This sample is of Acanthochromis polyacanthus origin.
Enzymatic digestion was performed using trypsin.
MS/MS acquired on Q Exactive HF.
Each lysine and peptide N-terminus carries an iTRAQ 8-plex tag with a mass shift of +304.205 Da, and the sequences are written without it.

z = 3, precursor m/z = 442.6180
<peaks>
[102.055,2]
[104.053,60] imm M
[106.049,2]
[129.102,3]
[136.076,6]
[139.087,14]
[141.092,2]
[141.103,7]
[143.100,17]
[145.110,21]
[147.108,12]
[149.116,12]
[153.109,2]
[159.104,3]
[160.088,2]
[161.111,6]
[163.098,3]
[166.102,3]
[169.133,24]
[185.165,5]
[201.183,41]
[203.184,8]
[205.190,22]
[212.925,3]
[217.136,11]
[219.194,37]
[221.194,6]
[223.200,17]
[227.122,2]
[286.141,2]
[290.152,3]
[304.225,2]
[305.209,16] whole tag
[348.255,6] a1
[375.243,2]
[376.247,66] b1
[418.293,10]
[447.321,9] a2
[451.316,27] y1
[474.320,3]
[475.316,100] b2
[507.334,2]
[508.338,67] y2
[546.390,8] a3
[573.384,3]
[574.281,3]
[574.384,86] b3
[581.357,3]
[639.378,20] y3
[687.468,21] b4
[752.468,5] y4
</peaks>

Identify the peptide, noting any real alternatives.
1) AVVLMGK [0.99]